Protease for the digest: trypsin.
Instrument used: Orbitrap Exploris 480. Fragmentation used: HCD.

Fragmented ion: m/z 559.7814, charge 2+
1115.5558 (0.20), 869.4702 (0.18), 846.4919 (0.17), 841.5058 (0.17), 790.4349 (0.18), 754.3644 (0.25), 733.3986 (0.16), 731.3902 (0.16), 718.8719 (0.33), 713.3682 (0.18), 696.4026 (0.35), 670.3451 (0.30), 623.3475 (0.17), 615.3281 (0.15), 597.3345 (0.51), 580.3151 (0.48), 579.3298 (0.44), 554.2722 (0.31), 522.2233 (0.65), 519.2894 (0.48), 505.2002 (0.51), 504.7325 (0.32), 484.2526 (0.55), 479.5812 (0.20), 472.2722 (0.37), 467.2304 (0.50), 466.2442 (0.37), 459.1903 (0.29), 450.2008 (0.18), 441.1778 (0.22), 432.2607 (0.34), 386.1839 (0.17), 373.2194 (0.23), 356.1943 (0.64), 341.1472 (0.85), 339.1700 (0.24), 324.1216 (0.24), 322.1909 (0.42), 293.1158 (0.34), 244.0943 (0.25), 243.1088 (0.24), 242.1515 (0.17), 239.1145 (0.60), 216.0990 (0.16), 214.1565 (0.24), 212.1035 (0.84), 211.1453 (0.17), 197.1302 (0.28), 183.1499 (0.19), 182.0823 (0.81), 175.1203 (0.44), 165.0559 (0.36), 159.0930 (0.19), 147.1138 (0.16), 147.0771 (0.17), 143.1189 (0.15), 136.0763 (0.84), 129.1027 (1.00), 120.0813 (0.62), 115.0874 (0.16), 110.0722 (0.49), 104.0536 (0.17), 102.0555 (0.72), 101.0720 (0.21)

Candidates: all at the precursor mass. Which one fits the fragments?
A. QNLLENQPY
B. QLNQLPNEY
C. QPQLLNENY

The answer is B. Matches among the b and y ions: 3 for A, 6 for B and 1 for C.

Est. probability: 0.99
Peak labels:
- 182.0823: y1
- 522.2233: y4
- 242.1515: b2
- 356.1943: b3
- 484.2526: b4
- 597.3345: b5
- 293.1158: y2-H2O
- 505.2002: y4-NH3
- 339.1700: b3-NH3
- 466.2442: b4-H2O
- 467.2304: b4-NH3
- 579.3298: b5-H2O
- 580.3151: b5-NH3
- 101.0720: a1
- 214.1565: a2
- 341.1472: int. PNE
- 102.0555: imm E
- 136.0763: imm Y